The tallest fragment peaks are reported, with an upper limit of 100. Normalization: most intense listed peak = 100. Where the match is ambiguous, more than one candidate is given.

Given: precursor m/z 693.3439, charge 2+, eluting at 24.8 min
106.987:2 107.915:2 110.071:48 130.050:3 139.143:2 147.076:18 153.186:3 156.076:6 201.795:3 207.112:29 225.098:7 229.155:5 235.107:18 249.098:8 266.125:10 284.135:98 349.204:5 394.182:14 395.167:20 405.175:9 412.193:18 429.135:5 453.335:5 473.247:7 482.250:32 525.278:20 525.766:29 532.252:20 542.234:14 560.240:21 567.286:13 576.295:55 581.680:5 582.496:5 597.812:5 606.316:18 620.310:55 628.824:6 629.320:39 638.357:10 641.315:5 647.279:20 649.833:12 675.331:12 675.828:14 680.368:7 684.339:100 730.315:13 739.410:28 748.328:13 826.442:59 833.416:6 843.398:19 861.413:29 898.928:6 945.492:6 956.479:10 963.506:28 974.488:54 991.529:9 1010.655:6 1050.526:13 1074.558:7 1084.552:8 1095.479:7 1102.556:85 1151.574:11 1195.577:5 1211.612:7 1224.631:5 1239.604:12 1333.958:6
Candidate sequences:
1) SFTSHSTLIQHQ [0.99]
Residues whose order the peaks leave open: none
Labelled peaks: 684.339 precursor-H2O^2; 284.135 y2; 1102.556 b10; 826.442 y7; 576.295 y10^2; 620.310 b11^2; 974.488 b9; 110.071 Imm-H; 482.250 y8^2; 207.112 a2; 525.766 y9^2; 861.413 b8; 739.410 y6; 963.506 y8; 560.240 b5; 532.252 a5; 525.278 y4; 395.167 y3-NH3; 647.279 b6; 843.398 b8-H2O; 412.193 y3; 235.107 b2; 147.076 y1; 542.234 b5-H2O; 394.182 y3-H2O; 1050.526 y9; 730.315 b7-H2O; 567.286 y10-H2O^2; 748.328 b7; 1239.604 b11; 649.833 y11^2; 1151.574 y10; 956.479 b9-H2O; 266.125 y2-H2O; 638.357 y5; 405.175 b4-H2O; 1084.552 b10-H2O; 1211.612 a11; 225.098 internal SH; 1074.558 a10; 473.247 y8-H2O^2; 945.492 y8-H2O; 833.416 a8; 641.315 y11-NH3^2; 130.050 y1-NH3

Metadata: Fragmentation was done with HCD. Source: synthetic peptides.